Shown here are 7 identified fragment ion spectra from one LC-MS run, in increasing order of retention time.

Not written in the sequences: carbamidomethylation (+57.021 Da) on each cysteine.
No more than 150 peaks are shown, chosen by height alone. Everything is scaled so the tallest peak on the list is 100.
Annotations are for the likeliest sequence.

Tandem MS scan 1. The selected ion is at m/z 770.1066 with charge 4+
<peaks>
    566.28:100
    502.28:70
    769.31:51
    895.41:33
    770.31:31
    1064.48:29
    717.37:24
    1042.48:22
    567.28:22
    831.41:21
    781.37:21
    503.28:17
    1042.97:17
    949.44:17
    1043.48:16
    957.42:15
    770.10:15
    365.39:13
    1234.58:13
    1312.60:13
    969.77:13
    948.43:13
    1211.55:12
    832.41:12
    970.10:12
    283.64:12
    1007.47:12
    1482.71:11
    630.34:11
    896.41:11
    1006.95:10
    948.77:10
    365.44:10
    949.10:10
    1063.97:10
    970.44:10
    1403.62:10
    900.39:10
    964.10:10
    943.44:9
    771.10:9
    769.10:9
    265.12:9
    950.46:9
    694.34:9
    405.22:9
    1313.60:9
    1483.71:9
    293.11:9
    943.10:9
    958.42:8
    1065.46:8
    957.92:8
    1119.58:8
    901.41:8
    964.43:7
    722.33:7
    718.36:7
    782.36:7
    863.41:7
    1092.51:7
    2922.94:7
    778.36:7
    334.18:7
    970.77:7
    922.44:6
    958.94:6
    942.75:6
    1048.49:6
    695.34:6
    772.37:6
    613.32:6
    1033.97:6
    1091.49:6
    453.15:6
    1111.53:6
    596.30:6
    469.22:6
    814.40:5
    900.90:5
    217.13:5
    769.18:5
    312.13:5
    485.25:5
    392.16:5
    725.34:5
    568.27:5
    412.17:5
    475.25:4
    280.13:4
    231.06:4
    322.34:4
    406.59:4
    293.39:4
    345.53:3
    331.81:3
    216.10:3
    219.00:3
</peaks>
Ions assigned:
| m/z | ion |
|---|---|
| 566.28 | y4 |
| 502.28 | y4-CH4SO |
| 895.41 | y7 |
| 717.37 | y6-CH4SO |
| 1042.48 | b18 2+ |
| 567.28 | y4 isotope |
| 831.41 | y7-CH4SO |
| 781.37 | y6 |
| 503.28 | y4-CH4SO isotope |
| 1042.97 | b18 2+ isotope |
| 1043.48 | b18 2+ 2nd isotope |
| 1234.58 | b11 |
| 969.77 | y24 3+ |
| 832.41 | y7-CH4SO isotope |
| 970.10 | y24 3+ isotope |
| 283.64 | y4 2+ |
| 1482.71 | b13 |
| 630.34 | y5-CH4SO |
| 896.41 | y7 isotope |
| 970.44 | y24 3+ 2nd isotope |
| 1403.62 | y12-CH4SO |
| 694.34 | y5 |
| 405.22 | y3-CH4SO |
| 1483.71 | b13 isotope |
| 1119.58 | b10 |
| 863.41 | b15 2+ |
| 334.18 | b3 |
| 970.77 | y24 3+ 3rd isotope |
| 695.34 | y5 isotope |
| 1033.97 | b18-NH3 2+ |
| 1091.49 | y9-NH3 |
| 453.15 | internal-YEC |
| 469.22 | y3 |
Sequence: AVYECLRGGLDFTKDDENVNSQPFM[+15.9949]R, strong
Intensity explained: 49% | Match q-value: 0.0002 | Source protein: Ribulose bisphosphate carboxylase large chain (rbcL, O03042) | Protein's organism: Arabidopsis thaliana | Measured neutral mass: 3076.397 Da

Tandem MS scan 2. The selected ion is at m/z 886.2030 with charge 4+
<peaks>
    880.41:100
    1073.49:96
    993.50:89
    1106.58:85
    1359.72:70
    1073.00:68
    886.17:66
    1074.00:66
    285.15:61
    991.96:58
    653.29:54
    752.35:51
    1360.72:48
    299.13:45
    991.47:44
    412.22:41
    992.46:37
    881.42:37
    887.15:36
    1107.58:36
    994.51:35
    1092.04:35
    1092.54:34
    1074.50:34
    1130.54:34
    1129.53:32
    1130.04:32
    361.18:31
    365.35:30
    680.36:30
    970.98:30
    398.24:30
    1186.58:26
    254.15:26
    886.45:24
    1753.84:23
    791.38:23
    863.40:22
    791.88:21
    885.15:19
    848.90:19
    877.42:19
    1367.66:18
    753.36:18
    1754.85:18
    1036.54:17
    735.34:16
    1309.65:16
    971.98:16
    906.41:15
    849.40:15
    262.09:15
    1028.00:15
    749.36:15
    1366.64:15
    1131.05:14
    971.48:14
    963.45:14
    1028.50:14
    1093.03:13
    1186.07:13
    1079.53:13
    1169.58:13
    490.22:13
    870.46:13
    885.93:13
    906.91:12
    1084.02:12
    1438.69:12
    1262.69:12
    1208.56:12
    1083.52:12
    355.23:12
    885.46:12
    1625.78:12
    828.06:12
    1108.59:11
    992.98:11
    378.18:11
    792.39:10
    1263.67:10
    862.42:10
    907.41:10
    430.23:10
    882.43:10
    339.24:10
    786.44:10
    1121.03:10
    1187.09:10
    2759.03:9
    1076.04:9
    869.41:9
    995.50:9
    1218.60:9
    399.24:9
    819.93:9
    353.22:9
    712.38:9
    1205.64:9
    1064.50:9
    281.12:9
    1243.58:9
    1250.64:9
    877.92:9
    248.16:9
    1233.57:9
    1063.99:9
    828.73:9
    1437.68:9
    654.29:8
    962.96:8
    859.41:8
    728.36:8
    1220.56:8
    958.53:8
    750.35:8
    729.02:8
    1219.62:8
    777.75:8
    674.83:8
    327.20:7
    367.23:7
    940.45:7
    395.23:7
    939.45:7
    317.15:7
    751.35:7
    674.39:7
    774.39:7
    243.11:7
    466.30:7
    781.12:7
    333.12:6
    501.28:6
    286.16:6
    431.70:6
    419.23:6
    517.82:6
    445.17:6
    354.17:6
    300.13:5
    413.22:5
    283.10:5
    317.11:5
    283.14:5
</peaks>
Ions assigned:
| m/z | ion |
|---|---|
| 880.41 | y7 |
| 993.50 | y8 |
| 1106.58 | y9 |
| 1359.72 | y12 |
| 653.29 | y5 |
| 752.35 | y6 |
| 1360.72 | y12 isotope |
| 299.13 | b3-H2O |
| 412.22 | b4-H2O |
| 881.42 | y7 isotope |
| 1107.58 | y9 isotope |
| 1092.04 | b19 2+ |
| 1092.54 | b19 2+ isotope |
| 361.18 | y3 |
| 680.36 | y12 2+ |
| 970.98 | b17 2+ |
| 254.15 | internal-PGV |
| 753.36 | y6 isotope |
| 971.98 | b17 2+ 2nd isotope |
| 1028.00 | b18 2+ |
| 971.48 | b17 2+ isotope |
| 1028.50 | b18 2+ isotope |
| 490.22 | y4 |
| 1084.02 | b19-NH3 2+ isotope |
| 1083.52 | b19-NH3 2+ |
| 355.23 | internal-LIQ |
| 1108.59 | y9 2nd isotope |
| 430.23 | b4 |
| 882.43 | y7 2nd isotope |
| 1218.60 | b22 2+ |
| 1205.64 | y10 |
| 654.29 | y5 isotope |
| 728.36 | b19 3+ |
| 327.20 | internal-PTK |
| 367.23 | internal-PGVL |
| 317.15 | b3 |
| 243.11 | internal-NQ |
| 431.70 | y7-H2O 2+ |
| 445.17 | internal-SDNQ |
| 300.13 | b3-H2O isotope |
| 317.11 | internal-SDN |
| 283.14 | internal-QPG |
Sequence: NTTIPTKKEQVFSTYSDNQPGVLIQVYEGER, strong
Intensity explained: 38% | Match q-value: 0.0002 | Measured neutral mass: 3540.783 Da
Further peaks fit a co-eluting peptide: GVQLLYGLDDLPRPSQMEQHCAK (3+, m/z 885.77): b3 285.15, y3 378.18, b4 398.24, b6 674.39

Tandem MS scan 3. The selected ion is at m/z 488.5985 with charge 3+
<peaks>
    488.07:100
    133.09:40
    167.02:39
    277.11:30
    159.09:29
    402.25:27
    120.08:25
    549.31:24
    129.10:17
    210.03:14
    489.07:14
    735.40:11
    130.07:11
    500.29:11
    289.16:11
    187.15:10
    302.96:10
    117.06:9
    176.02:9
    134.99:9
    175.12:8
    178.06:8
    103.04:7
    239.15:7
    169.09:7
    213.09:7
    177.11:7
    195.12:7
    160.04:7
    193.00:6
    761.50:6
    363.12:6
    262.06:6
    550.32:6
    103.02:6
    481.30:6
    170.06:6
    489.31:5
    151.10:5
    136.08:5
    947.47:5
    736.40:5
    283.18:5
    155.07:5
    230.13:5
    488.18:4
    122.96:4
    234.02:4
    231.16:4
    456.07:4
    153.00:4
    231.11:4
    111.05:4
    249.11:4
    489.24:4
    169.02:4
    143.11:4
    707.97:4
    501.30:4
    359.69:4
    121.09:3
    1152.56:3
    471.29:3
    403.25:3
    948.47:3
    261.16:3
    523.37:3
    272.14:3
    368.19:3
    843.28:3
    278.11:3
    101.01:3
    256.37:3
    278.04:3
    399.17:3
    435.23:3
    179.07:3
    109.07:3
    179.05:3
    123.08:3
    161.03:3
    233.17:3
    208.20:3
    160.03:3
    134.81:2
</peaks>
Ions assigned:
| m/z | ion |
|---|---|
| 159.09 | immonium W |
| 402.25 | y3 |
| 120.08 | immonium F |
| 549.31 | y4 |
| 735.40 | y5 |
| 500.29 | b4-NH3 |
| 289.16 | y2 |
| 175.12 | y1 |
| 550.32 | y4 isotope |
| 947.47 | y7 |
| 736.40 | y5 isotope |
| 501.30 | b4-NH3 isotope |
| 359.69 | y5-NH3 2+ |
| 121.09 | immonium F isotope |
| 403.25 | y3 isotope |
| 948.47 | y7 isotope |
| 272.14 | y2-NH3 |
| 368.19 | y5 2+ |
Sequence: QFKIPDWFLNR, strong
Intensity explained: 25% | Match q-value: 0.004 | Measured neutral mass: 1462.774 Da

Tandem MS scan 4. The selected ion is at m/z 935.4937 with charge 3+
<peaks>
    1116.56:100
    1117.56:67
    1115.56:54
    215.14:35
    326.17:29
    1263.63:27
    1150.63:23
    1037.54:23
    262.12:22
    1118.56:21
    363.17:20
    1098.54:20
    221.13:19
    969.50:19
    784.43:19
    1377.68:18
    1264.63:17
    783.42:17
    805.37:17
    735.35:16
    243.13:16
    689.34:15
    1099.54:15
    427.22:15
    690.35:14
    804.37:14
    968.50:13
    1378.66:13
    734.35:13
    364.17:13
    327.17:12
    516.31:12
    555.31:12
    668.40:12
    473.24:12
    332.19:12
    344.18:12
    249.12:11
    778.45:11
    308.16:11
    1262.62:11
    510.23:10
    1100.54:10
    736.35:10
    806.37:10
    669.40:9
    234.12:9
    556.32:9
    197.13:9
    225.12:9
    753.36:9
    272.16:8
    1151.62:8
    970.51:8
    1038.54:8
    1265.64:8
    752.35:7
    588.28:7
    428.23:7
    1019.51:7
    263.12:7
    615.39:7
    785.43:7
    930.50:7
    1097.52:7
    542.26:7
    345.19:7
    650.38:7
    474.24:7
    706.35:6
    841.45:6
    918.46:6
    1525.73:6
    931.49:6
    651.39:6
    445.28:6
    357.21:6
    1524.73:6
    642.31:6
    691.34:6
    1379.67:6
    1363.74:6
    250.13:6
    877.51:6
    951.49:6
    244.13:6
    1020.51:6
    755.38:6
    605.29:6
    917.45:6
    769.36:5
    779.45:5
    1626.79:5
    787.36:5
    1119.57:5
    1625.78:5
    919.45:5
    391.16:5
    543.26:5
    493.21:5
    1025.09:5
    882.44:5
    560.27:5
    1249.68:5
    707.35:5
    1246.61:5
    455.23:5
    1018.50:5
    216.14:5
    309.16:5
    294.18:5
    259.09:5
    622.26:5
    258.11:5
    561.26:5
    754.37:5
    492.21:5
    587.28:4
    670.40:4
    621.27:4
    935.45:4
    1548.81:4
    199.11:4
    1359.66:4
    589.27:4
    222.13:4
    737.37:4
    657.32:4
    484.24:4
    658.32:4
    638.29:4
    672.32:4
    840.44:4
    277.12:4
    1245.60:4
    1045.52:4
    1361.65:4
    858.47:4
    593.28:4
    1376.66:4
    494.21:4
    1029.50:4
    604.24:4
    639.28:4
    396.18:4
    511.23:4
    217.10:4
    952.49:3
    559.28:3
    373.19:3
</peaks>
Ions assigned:
| m/z | ion |
|---|---|
| 1150.63 | y10 |
| 1037.54 | y9 |
| 516.31 | y5 |
| 332.19 | y3 |
| 778.45 | y7 |
| 272.16 | b3 |
| 1151.62 | y10 isotope |
| 1038.54 | y9 isotope |
| 615.39 | y6 |
| 445.28 | y4 |
| 642.31 | b7-H2O |
| 1363.74 | y12 |
| 877.51 | y8 |
| 951.49 | y17-NH3 2+ |
| 779.45 | y7 isotope |
| 1548.81 | y14 |
Sequence: TAVATDTILNQQGQNVICVYVAIGQK, strong
Intensity explained: 10% | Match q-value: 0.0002 | Source protein: ATP synthase subunit alpha, chloroplastic (atpA, P56757) | Protein's organism: Arabidopsis thaliana | Measured neutral mass: 2803.459 Da
Further peaks fit a co-eluting peptide: EITFNFPTIDKLDGQE (2+, m/z 933.96): b2 243.13, b3 344.18, b5 605.29, y6 689.34, y7 804.37, y9 1018.50, y10 1115.56, y11 1262.62, y12 1376.66

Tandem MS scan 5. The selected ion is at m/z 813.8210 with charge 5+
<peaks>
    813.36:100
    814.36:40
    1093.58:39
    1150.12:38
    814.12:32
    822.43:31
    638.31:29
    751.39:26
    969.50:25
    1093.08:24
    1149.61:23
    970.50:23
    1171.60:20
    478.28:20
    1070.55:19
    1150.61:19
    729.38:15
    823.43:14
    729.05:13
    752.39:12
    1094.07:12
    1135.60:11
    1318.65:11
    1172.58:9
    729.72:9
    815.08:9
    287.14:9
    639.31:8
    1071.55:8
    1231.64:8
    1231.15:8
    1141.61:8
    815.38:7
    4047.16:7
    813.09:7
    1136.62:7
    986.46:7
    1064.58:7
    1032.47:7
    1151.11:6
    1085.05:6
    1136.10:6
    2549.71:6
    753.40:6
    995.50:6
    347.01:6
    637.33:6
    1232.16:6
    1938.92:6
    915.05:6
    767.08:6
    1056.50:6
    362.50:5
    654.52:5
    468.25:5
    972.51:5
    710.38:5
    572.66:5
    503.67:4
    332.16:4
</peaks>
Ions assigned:
| m/z | ion |
|---|---|
| 1093.58 | b21 2+ isotope |
| 1150.12 | b22 2+ isotope |
| 822.43 | y7 |
| 638.31 | y5 |
| 751.39 | y6 |
| 969.50 | y8 |
| 1093.08 | b21 2+ |
| 1149.61 | b22 2+ |
| 970.50 | y8 isotope |
| 1171.60 | y10 |
| 478.28 | y4 |
| 1070.55 | y9 |
| 1150.61 | b22 2+ 2nd isotope |
| 823.43 | y7 isotope |
| 729.05 | b21 3+ |
| 752.39 | y6 isotope |
| 1318.65 | y11 |
| 287.14 | internal-TGQ |
| 639.31 | y5 isotope |
| 1071.55 | y9 isotope |
| 1231.15 | b23 2+ |
| 1064.58 | b20 2+ |
| 1151.11 | b22 2+ 3rd isotope |
| 753.40 | y6 2nd isotope |
| 468.25 | b9-H2O 2+ |
Sequence: LITSKDHASVQLNIGHLDANGLYTGQFTTFALCGFVR, strong
Intensity explained: 53% | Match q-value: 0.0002 | Measured neutral mass: 4064.069 Da

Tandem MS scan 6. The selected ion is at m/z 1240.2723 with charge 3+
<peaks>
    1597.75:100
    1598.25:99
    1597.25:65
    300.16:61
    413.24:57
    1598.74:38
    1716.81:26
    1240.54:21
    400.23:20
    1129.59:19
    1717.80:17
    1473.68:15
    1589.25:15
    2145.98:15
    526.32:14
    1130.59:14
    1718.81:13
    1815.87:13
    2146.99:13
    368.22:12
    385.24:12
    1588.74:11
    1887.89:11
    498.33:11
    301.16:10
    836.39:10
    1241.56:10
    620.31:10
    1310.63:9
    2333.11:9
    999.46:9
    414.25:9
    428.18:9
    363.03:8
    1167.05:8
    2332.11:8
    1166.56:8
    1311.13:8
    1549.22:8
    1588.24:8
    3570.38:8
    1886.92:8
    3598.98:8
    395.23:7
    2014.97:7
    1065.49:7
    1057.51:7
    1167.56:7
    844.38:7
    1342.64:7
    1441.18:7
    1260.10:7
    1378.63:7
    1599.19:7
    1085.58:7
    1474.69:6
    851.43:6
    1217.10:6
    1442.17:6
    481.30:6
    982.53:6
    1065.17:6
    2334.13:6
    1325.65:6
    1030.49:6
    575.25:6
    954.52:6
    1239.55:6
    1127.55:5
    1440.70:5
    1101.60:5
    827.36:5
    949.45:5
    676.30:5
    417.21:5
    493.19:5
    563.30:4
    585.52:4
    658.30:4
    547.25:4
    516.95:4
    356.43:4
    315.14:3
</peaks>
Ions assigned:
| m/z | ion |
|---|---|
| 1597.75 | y30 2+ isotope |
| 1598.25 | y30 2+ 2nd isotope |
| 1597.25 | y30 2+ |
| 300.16 | b3 |
| 413.24 | b4 |
| 1598.74 | y30 2+ 3rd isotope |
| 1716.81 | y16 |
| 400.23 | y4 |
| 1717.80 | y16 isotope |
| 1473.68 | y13 |
| 2145.98 | y20 |
| 526.32 | b5 |
| 1718.81 | y16 2nd isotope |
| 1815.87 | y17 |
| 2146.99 | y20 isotope |
| 385.24 | a4 |
| 1588.74 | y30-H2O 2+ isotope |
| 498.33 | a5 |
| 301.16 | b3 isotope |
| 836.39 | y8 |
| 620.31 | y6 |
| 2333.11 | y22 isotope |
| 999.46 | y9 |
| 414.25 | b4 isotope |
| 428.18 | internal-PSEN |
| 1167.05 | y22 2+ isotope |
| 2332.11 | y22 |
| 1166.56 | y22 2+ |
| 1588.24 | y30-H2O 2+ |
| 1886.92 | y18 |
| 395.23 | b4-H2O |
| 2014.97 | y19 |
| 1167.56 | y22 2+ 2nd isotope |
| 1342.64 | y12 |
| 1474.69 | y13 isotope |
| 2334.13 | y22 2nd isotope |
| 1127.55 | y10 |
| 1440.70 | y27 2+ |
| 563.30 | y5 |
Sequence: GLELIPSENFTSVSVMQAVGSVMTNKYSEGYPGAR, very strong
Intensity explained: 70% | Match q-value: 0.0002 | Measured neutral mass: 3717.795 Da

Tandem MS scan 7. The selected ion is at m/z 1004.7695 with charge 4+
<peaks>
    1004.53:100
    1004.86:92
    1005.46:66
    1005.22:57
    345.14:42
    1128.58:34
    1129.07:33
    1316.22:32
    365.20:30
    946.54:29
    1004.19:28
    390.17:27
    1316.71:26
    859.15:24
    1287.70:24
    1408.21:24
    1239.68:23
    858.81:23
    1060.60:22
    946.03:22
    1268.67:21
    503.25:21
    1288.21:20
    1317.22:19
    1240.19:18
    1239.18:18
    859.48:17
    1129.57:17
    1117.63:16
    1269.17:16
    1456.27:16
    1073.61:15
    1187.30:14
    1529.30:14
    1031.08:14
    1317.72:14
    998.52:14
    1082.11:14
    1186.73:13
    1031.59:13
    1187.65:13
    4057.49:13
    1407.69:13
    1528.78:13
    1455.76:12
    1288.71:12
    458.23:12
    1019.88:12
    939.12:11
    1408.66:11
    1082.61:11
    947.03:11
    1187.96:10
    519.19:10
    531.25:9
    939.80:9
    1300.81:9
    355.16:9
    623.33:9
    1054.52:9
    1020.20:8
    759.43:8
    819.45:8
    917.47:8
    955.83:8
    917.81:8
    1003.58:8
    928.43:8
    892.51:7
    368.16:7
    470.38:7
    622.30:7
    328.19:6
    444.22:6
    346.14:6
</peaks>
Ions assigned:
| m/z | ion |
|---|---|
| 345.14 | b3 |
| 1316.22 | y25 2+ |
| 390.17 | internal-PEY |
| 1316.71 | y25 2+ isotope |
| 859.15 | y24 3+ isotope |
| 1287.70 | y24 2+ |
| 1239.68 | y23 2+ isotope |
| 858.81 | y24 3+ |
| 946.03 | y17 2+ |
| 503.25 | internal-LPEY |
| 1288.21 | y24 2+ isotope |
| 1317.22 | y25 2+ 2nd isotope |
| 1240.19 | y23 2+ 2nd isotope |
| 1239.18 | y23 2+ |
| 859.48 | y24 3+ 2nd isotope |
| 1073.61 | y10 |
| 1031.08 | y19 2+ |
| 1317.72 | y25 2+ 3rd isotope |
| 1186.73 | y11 |
| 1528.78 | y28 2+ |
| 1288.71 | y24 2+ 2nd isotope |
| 458.23 | b4 |
| 328.19 | internal-DIV |
| 346.14 | b3 isotope |
Sequence: TENLPEYIFYDGPPFATGLPHYGHILAGTIKDIVTR, strong
Intensity explained: 33% | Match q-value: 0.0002 | Measured neutral mass: 4015.049 Da

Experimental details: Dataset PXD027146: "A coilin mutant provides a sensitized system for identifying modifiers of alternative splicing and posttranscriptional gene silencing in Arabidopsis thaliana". Organism: Arabidopsis thaliana. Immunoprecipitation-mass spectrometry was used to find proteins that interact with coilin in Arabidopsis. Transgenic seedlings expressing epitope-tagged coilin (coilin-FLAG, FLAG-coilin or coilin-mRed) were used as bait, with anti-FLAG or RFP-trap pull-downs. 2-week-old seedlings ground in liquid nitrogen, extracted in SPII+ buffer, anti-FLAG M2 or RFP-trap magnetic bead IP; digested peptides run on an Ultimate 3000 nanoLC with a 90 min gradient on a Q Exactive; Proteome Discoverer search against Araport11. The sample: strain: Col-0; material: seedlings; time: 2 weeks old. Peptides were produced with trypsin as the protease. Acquired on Q Exactive with HCD.